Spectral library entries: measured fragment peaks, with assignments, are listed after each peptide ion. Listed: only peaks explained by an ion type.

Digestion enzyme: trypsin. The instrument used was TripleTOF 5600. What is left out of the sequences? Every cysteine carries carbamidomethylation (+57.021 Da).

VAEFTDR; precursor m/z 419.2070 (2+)
[
120.080 69 imm F
143.115 22 a2
158.090 21 y1-17
171.115 18 b2
175.118 25 y1
217.084 13 internal TD
231.112 18 internal FT-18
249.122 25 internal FT
273.119 13 y2-17
391.194 31 y3
649.299 19 y5-18
667.297 100 y5
738.345 75 y6
]
Match probability: 0.90

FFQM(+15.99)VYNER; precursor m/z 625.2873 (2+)
[
120.081 68 imm F
267.149 49 a2
418.208 24 y3
423.209 36 b3
551.767 16 y8(2+)
570.242 27 b4
581.277 100 y4
680.334 22 y5
763.380 45 y6-64
809.357 9 y6-18
827.386 36 y6
937.440 9 y7-18
938.423 13 y7-17
955.432 27 y7
]
Match probability: 0.99

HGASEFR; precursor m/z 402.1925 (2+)
[
110.071 100 imm H
120.083 31 imm F
158.093 16 y1-17
216.097 21 internal GAS
305.164 9 y2-17
322.186 44 y2
482.195 16 b5
538.266 20 y4
609.309 31 y5
666.323 94 y6
]
Match probability: 0.98

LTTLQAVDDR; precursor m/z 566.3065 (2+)
[
158.090 7 y1-17
187.141 17 a2
197.129 12 b2-18
215.137 10 b2
242.148 7 internal LQ
290.148 32 y2
316.187 7 b3
405.170 15 y3
459.233 12 y8(2+)
504.241 20 y4
557.305 22 prec-18(2+)
575.277 27 y5
685.318 38 y6-18
686.308 8 y6-17
816.422 25 y7
917.460 35 y8
1018.506 16 y9
1131.597 100 prec
]
Match probability: 0.99

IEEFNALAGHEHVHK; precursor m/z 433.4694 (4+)
[
110.069 100 imm H
120.079 67 imm F
215.142 27 a2
243.132 40 b2
266.127 16 internal AGH
267.108 27 internal HE
284.170 22 y2
324.132 17 internal GHE
395.167 29 internal AGHE
505.268 18 y9-18(2+)
520.299 18 y4
631.331 16 y5-18
704.329 25 b6
843.420 30 y7
896.441 23 y8-18
914.467 91 y8
1027.548 31 y9
1098.585 20 y10
1470.718 18 y13-18
]
Match probability: 0.99